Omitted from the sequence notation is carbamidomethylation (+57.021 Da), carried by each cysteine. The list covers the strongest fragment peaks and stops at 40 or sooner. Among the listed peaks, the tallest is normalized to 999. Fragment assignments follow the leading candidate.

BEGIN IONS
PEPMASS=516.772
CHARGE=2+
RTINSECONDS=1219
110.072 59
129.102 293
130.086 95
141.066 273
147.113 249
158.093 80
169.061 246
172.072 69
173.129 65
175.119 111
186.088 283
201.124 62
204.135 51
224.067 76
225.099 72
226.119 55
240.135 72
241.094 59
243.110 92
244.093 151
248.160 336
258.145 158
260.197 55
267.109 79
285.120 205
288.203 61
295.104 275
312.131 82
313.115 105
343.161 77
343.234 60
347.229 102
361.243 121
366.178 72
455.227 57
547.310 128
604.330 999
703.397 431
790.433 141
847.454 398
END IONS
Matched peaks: 147.113 y1 +K | 248.160 y2 +T | 361.243 y3 +I | 547.310 y5 +GE | 604.330 y6 +G | 703.397 y7 +V | 790.433 y8 +S | 847.454 y9 +G | 186.088 b2 +AN | 243.110 b3 +G | 129.102 y1-H2O | 130.086 y1-NH3 | 343.234 y3-H2O | 169.061 b2-NH3 | 225.099 b3-H2O | 312.131 b4-H2O | 313.115 b4-NH3 | 158.093 a2 | 172.072 internal NG | 244.093 internal GGE | 343.161 internal VGGE
What it could be:
- ANGSVGGEITK, 0.99
Mods: none
Formula: C42H73N13O17
Matched intensity: 70%
Cleavages seen: 8 of 10
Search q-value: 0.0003
Observed mass: 1031.529 Da

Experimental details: Taxon: Bacillus amyloliquefaciens. Culture supernatant proteins precipitated with ammonium sulfate, FASP digestion with trypsin, C18 desalting; nanoLC-MS/MS on C18 (60 min gradient) with Q Exactive, positive mode, data-dependent top10 HCD. The protease used was trypsin. MS used: Q Exactive.